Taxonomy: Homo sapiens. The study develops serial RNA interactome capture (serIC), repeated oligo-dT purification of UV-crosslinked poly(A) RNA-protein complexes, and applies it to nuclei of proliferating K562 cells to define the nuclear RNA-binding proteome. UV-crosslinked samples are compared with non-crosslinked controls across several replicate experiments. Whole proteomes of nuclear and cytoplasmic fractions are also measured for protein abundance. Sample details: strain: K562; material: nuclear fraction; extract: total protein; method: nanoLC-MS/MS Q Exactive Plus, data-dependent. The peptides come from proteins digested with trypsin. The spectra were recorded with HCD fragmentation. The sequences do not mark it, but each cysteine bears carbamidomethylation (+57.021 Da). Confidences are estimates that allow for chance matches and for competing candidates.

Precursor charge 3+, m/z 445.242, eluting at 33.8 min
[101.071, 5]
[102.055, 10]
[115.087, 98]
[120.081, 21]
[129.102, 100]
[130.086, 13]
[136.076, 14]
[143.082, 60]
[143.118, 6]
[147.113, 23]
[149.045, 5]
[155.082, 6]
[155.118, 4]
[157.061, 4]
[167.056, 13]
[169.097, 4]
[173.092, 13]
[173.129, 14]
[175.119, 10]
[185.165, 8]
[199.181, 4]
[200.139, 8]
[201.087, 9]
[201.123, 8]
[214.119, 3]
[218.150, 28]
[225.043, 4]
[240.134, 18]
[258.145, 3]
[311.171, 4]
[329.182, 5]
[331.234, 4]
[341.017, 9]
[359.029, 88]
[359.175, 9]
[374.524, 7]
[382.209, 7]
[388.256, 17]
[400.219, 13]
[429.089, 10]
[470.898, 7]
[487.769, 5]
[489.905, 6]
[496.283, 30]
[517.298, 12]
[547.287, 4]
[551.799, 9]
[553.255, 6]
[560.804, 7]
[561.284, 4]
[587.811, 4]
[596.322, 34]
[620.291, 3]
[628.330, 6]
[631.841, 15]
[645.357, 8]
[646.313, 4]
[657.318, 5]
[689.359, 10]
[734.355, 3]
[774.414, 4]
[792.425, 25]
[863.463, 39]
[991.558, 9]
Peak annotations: 147.113 = y1+ | 218.150 = y2+ | 331.234 = y3+ | 388.256 = y4+ | 517.298 = y5+ | 645.357 = y6+ | 792.425 = y7+ | 863.463 = y8+ | 991.558 = y9+ | 496.283 = y9++ | 560.804 = y10++ | 596.322 = y11++ | 631.841 = y12++ | 143.082 = b2+ | 214.119 = b3+ | 689.359 = b7+ | 129.102 = y1-H2O+ | 130.086 = y1-NH3+ | 200.139 = y2-H2O+ | 201.123 = y2-NH3+ | 628.330 = y6-NH3+ | 774.414 = y7-H2O+ | 487.769 = y9-NH3++ | 551.799 = y10-H2O++ | 587.811 = y11-NH3++ | 115.087 = a2+ | 173.092 = int(AE-CO) | 201.087 = int(AE) | 240.134 = int(EK-H2O) | 258.145 = int(EK) | 311.171 = int(AEK-H2O) | 329.182 = int(AEK) | 400.219 = int(AAEK) | 101.071 = Q immonium | 102.055 = E immonium | 120.081 = F immonium
Top candidate: AAAEKAFQEGIAK
Certainty: confident
Mods: none
Formula: C59H96N16O19
Theoretical neutral mass: 1332.7038 Da
Bonds covered: 12 of 12
Protein match: Tyrosine-protein kinase BAZ1B (BAZ1B, Q9UIG0)
Location: 881-893
Protein's organism: Homo sapiens
Precursor neutral mass: 1332.704 Da